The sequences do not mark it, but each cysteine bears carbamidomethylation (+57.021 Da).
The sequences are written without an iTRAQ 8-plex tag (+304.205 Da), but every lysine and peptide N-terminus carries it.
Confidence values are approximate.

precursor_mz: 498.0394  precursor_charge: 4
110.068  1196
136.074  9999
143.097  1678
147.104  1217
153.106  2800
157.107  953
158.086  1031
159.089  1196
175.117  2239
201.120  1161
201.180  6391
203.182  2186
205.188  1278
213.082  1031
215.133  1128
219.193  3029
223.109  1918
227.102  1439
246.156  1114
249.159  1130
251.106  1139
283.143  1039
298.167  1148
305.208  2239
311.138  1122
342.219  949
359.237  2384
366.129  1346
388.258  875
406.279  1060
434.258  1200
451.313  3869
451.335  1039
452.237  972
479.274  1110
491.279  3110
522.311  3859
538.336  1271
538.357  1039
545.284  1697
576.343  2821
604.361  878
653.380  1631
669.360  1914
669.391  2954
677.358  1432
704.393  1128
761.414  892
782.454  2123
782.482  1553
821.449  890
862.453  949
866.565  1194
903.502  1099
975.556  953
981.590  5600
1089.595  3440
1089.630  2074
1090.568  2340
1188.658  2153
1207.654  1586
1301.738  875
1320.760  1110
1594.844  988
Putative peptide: EKDPELFYLAR (confidence 0.99)
PTMs: only the fixed ones; Elemental formula: C78[13C]14H145N21[15N]2O25; Explained intensity: 30%; Bonds covered: 9 of 10; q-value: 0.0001
Peak annotations: 175.12 is y1 | 246.16 is y2 | 359.24 is y3 | 522.31 is y4 | 669.36 is y5 | 782.45 is y6 | 434.26 is b1 | 866.57 is b2 | 981.59 is b3 | 1207.65 is b5 | 1320.76 is b6 | 157.11 is y1-H2O | 342.22 is y3-NH3 | 136.07 is Y immonium

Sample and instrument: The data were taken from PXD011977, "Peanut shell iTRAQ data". Organism(s): Arachis hypogaea. Experimental condition: run type: fraction series; material: shell; extract: high-pH reversed-phase peptide fraction; itraq channels: mixed treatment conditions. Enzymatic digestion was performed using trypsin. The spectra were recorded on TripleTOF 5600.